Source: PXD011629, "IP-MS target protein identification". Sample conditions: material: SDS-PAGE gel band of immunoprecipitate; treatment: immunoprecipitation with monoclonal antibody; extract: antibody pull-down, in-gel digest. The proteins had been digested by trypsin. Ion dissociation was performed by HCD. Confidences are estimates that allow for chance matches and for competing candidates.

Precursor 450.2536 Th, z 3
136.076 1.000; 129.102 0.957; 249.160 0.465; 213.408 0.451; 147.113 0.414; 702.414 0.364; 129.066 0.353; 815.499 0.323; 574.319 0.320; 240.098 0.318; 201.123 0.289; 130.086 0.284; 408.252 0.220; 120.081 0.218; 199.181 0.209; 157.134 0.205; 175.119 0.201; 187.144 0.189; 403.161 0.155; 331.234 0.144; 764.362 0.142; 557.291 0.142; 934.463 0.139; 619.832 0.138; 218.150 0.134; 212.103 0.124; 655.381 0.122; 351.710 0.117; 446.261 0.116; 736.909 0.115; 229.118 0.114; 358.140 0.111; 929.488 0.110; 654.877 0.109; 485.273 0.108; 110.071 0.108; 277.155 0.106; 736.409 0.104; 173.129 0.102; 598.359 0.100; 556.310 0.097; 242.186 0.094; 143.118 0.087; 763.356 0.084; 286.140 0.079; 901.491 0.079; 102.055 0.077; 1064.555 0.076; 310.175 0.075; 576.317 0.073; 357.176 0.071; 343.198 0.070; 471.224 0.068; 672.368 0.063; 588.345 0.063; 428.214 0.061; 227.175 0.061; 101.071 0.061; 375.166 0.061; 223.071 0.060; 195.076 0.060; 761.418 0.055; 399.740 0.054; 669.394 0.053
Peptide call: EQYILKQDLAK
ID confidence: 0.99
PTMs: none | Monoisotopic mass: 1347.7398 Da | Precursor mass error: -0.6 ppm | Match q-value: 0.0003 | Protein match: Nuclear pore complex protein Nup88 (NUP88, Q99567) | Residues: 574-584 | Species: Homo sapiens | Neutral mass: 1347.739 Da | Residues whose order the peaks leave open: E1-I4
Fragment matches: [(101.071, "imm. Q"), (102.055, "a1"), (129.102, "y1-H2O"), (130.086, "y1-NH3"), (136.076, "imm. Y"), (147.113, "y1"), (199.181, "int. IL-CO"), (201.123, "y2-NH3"), (218.150, "y2"), (227.175, "int. IL"), (229.118, "int. DL"), (240.098, "b2-H2O"), (242.186, "int. LK"), (249.160, "int. YI-CO"), (277.155, "int. YI"), (331.234, "y3"), (343.198, "y6-NH3++"), (351.710, "y6++"), (357.176, "int. QDL"), (399.740, "y7-NH3++"), (403.161, "b3-H2O"), (408.252, "y7++"), (428.214, "int. QDLA"), (446.261, "y4"), (485.273, "int. LKQD"), (556.310, "y5-H2O"), (557.291, "y5-NH3"), (574.319, "y5"), (702.414, "y6"), (815.499, "y7")]